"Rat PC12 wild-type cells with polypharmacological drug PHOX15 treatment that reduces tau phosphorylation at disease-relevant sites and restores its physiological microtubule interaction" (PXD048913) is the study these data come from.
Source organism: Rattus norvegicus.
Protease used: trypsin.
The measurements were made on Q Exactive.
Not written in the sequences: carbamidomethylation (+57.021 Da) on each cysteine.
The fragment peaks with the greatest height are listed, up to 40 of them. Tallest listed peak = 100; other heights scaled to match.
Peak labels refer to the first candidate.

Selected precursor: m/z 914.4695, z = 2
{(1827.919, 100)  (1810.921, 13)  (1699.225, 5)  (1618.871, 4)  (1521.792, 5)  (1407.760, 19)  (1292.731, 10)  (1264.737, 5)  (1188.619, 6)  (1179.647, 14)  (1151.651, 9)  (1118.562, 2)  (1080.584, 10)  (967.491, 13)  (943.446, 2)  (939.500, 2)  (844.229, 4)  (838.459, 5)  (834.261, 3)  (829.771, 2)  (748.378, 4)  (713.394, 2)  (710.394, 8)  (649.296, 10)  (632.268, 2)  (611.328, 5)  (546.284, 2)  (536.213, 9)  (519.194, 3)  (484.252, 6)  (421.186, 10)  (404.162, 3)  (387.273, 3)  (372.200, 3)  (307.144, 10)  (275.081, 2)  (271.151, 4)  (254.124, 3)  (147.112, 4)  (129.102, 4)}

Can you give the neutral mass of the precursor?
1826.924 Da. Working: subtract the proton mass 1.00728 from the m/z, then multiply by 2.

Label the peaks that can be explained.
147.11 → y1 +K
307.14 → y2 +C
421.19 → y3 +N
536.21 → y4 +D
649.30 → y5 +L
1118.56 → y9
271.15 → b2 +NR
372.20 → b3 +T
611.33 → b6 +PAA
710.39 → b7 +V
838.46 → b8 +Q
967.49 → b9 +E
484.25 → b9^2+
1080.58 → b10 +L
1179.65 → b11 +V
1292.73 → b12 +L
1407.76 → b13 +D
1521.79 → b14 +N
129.10 → y1-H2O
404.16 → y3-NH3
519.19 → y4-NH3
632.27 → y5-NH3
254.12 → b2-NH3
939.50 → a9
1151.65 → a11
1264.74 → a12
275.08 → internal NC

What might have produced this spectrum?
NRTPAAVQELVLDNCK - high, 99%

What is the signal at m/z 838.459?
That's b8 at m/z 838.459, in other words the first 8 residues (NRTPAAVQ), charge 1+.

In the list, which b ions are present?
b2, b3, b6, b7, b8, b9, b10, b11, b12, b13 and b14.

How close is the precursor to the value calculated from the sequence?
The calculated m/z comes out at 914.4727, for an error of -3.5 ppm.